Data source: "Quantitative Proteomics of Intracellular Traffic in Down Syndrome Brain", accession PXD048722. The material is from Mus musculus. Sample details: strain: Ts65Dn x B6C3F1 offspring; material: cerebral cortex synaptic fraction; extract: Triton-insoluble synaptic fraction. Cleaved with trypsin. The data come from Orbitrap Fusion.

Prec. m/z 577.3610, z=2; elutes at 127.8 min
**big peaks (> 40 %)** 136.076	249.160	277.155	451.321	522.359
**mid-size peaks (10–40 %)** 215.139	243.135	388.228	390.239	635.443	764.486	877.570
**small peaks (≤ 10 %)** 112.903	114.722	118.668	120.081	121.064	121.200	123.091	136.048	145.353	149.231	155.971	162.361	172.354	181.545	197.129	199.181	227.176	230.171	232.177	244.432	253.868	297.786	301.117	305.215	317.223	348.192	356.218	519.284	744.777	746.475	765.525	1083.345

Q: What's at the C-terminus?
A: K, lysine.

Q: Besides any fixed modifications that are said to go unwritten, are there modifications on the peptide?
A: Yes, the peptide carries a TMTpro tag on K7.

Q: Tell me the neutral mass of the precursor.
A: 1152.707 Da, which is the difference m/z − 1.00728 multiplied by 2.

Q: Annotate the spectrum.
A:
y1 +K(+304.21): 451.321
y2 +A: 522.359
y3 +I: 635.443
y4 +E: 764.486
y5 +I: 877.570
b2 +YL: 277.155
b3 +I: 390.239
b4 +E: 519.284
y4-H2O: 746.475
a2: 249.160
LI-CO internal: 199.181
IE-CO internal: 215.139
LI internal: 227.176
IE internal: 243.135
LIE internal: 356.218
imm Y: 136.076
cleaved tag: 305.215

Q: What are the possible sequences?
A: YLIEIAK(+304.21), probability 0.98

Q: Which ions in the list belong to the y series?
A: y1, y2, y3, y4 and y5.